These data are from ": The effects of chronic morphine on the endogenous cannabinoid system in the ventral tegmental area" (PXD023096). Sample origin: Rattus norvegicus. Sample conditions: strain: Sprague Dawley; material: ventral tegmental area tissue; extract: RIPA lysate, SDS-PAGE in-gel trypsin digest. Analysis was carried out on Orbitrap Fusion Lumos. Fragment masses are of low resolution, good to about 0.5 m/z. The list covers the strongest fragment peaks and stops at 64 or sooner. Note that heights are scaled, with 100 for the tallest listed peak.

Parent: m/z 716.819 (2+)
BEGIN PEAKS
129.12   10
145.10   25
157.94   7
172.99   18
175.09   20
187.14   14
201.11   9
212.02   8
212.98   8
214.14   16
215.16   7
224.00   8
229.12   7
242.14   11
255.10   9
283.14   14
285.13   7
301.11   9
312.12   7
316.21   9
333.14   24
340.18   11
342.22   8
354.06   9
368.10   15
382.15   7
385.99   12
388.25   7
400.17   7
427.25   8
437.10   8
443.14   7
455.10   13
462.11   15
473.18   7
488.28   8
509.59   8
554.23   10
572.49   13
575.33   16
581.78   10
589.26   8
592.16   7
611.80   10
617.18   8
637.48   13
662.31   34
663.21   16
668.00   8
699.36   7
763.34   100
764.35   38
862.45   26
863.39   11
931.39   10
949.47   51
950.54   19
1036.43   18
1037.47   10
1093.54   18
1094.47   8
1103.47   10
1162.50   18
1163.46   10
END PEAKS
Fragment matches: 145.10 a2, 157.94 y1-17, 172.99 b2, 175.09 y1, 242.14 b3-98, 312.12 a3, 316.21 y3-17, 333.14 y3, 340.18 b3, 382.15 y7^2+, 462.11 y4, 473.18 b6-98, 575.33 y5, 581.78 y12-98^2+, 662.31 y6, 663.21 y6 isotope, 668.00 parent-98^2+, 763.34 y7, 764.35 y7 isotope, 862.45 y8, 863.39 y8 isotope, 949.47 y9, 950.54 y9 isotope, 1036.43 y10, 1037.47 y10 isotope, 1093.54 y11, 1094.47 y11 isotope, 1162.50 y12-98, 1163.46 y12-98 isotope
Matches:
- TAS[+79.9663]GSSVTSLEGTR, 95%
Modifications: phosphorylation on S3
Formula: C53H94N17O27P
Explained intensity: 63%
Bond coverage: 11 of 13
Source protein: Protein NDRG1 (Ndrg1, Q6JE36)
Position in protein: 328-341
Species: Rattus norvegicus
Precursor neutral mass: 1431.623 Da
Order not shown by the fragments: T1-A2, G12-T13